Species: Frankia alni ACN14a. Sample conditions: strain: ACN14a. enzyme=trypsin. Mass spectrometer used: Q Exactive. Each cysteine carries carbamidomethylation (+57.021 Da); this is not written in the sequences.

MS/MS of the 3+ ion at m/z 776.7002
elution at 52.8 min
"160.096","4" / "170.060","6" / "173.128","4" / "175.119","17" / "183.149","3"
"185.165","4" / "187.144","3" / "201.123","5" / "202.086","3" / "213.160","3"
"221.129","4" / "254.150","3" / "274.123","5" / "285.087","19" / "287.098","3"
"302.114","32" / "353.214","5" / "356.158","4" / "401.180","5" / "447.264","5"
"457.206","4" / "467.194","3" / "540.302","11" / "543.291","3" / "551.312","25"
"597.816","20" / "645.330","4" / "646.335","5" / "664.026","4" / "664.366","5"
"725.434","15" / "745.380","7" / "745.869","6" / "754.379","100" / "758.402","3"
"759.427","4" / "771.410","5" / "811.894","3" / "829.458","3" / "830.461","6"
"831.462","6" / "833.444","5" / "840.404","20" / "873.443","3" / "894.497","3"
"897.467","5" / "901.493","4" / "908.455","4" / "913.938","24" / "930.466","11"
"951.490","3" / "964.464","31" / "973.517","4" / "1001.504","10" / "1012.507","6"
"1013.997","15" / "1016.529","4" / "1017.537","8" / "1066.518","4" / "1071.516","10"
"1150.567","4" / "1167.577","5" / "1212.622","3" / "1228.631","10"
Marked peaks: 175.119 (y1), 540.302 (y9^2), 597.816 (y10^2), 754.379 (y13^2), 811.894 (y14^2), 840.404 (y15^2), 913.938 (y16^2), 964.464 (y17^2), 1013.997 (y18^2), 1071.516 (y19^2), 302.114 (b2), 401.180 (b3), 745.380 (y13-18^2), 745.869 (y13-17^2), 173.128 (internal VT-28), 185.165 (internal VL-28), 201.123 (internal VT), 213.160 (internal VL)
Suggested sequence: WDVTFGDPTDDRASSYQVLR - very high, 99%
Theoretical neutral mass: 2327.0818 Da
Precursor mass error: -1.3 ppm
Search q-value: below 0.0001
Species: Frankia alni